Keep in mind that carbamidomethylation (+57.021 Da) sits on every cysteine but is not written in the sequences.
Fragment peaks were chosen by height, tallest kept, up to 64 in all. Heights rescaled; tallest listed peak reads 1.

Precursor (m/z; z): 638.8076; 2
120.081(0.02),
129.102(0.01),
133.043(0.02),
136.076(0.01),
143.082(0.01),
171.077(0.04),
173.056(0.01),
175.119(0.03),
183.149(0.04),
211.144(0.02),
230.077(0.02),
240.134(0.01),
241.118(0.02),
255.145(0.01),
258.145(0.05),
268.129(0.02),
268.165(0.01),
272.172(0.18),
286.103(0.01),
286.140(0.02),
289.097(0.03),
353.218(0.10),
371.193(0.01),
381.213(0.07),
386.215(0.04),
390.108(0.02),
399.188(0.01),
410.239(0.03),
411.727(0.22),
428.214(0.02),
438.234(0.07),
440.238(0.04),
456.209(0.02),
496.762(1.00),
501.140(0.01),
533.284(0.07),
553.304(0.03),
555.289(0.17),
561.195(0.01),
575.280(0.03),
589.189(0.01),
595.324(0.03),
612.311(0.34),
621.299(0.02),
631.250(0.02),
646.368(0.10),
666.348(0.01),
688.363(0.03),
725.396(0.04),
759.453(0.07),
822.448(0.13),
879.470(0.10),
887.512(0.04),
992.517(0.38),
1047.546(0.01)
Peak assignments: 175.119 y1 | 272.172 y2 | 386.215 y3 | 533.284 y4 | 646.368 y5 | 759.453 y6 | 887.512 y7 | 1047.546 y8 | 230.077 b2 | 390.108 b3 | 631.250 b5 | 255.145 y2-NH3 | 501.140 b4-NH3 | 120.081 imm. F | 133.043 imm. C(cam)
Assignment: DNCQLLFNPR, 99%
Modifications: only the fixed ones
Elemental formula: C54H85N17O17S
Calculated monoisotopic mass: 1275.6030 Da
Cleavages seen: 8 of 9
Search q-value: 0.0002
Source protein: Thrombospondin-2 (THBS2, P35442)
Neutral mass: 1275.601 Da
Order not fixed by the main ion series: D1-N2

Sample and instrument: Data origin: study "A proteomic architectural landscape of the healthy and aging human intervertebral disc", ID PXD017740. Origin (species): Homo sapiens. Experimental condition: material: intervertebral disc; extract: 4M guanidine hydrochloride extract, tryptic peptides; fraction: high pH reversed-phase fraction 2. Protease for the digest: trypsin. Instrument: Orbitrap Fusion Lumos; fragmentation: HCD.